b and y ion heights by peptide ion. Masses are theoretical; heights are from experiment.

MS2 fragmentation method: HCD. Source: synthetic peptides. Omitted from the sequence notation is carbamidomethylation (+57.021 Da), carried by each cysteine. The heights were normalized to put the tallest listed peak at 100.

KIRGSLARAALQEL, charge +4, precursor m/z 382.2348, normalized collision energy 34
132.102 36 y1
242.186 1 b2
318.538 2 b9+++
328.216 2 b6++
342.217 19 b10+++
379.912 15 b11+++
398.287 3 b3
422.598 1 b12+++
441.785 17 b8++
455.309 4 b4
477.304 14 b9++
512.822 100 b10++
569.364 81 b11++
633.394 29 b12++
655.425 1 b6
726.462 1 b7
1024.637 2 b10

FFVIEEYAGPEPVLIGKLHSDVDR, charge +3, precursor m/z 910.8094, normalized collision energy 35
175.119 37 y1
290.146 3 y2
295.144 100 b2
389.214 19 y3
394.213 35 b3
504.241 6 y4
513.770 3 y9++
570.312 5 y10++
591.273 13 y5
626.854 5 y11++
724.915 44 y13++
728.332 20 y6
789.436 4 y14++
837.962 10 y15++
841.416 20 y7
866.473 27 y16++
901.992 16 y17++
969.511 9 y8
983.523 15 y18++
1026.533 50 y9
1048.045 4 y19++
1112.566 7 y20++
1139.617 26 y10
1169.108 6 y21++
1252.701 23 y11
1351.769 4 y12
1448.822 26 y13
1577.865 5 y14
1731.939 4 y16

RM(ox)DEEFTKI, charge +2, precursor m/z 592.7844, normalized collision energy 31
132.102 4 y1
260.197 55 y2
339.132 3 b5++
361.245 12 y3
419.171 11 b3
463.190 9 b7++
508.313 6 y4
527.237 6 b8++
548.213 12 b4
637.356 2 y5
677.256 58 b5
766.398 3 y6
824.324 73 b6
925.372 100 b7
1053.467 7 b8

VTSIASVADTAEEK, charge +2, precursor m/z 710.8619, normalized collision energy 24
147.113 8 y1
201.123 29 b2
276.155 5 y2
288.155 7 b3
401.239 9 b4
405.198 4 y3
472.277 9 b5
577.283 7 y5
610.804 6 y12++
692.310 22 y6
729.414 5 b8
763.347 52 y7
862.415 19 y8
949.447 60 y9
1020.484 100 y10
1133.568 9 y11
1220.600 26 y12

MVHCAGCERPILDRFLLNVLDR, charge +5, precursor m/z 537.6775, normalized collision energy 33
175.119 47 y1
290.146 59 y2
368.175 16 b3
403.230 86 y3
502.298 19 y4
573.343 9 y9++
614.957 13 b15+++
616.341 22 y5
623.695 17 y15+++
630.857 18 y10++
652.652 36 b16+++
677.039 49 y16+++
687.399 12 y11++
690.346 31 b17+++
696.046 82 y17+++
719.725 34 y18+++
728.361 41 b18+++
773.068 100 y19+++

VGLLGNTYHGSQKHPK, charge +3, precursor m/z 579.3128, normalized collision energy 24
147.113 2 y1
157.097 6 b2
244.166 5 y2
270.181 22 b3
381.224 1 y3
383.265 6 b4
391.219 1 y7++
440.287 1 b5
459.749 1 y8++
541.281 2 y9++
550.280 1 b11++
591.804 2 y10++
648.826 7 y11++
677.337 100 y12++
678.357 2 b13++
733.879 73 y13++
746.886 3 b14++
781.432 2 y7
790.421 20 y14++
818.931 52 y15++
918.490 1 y8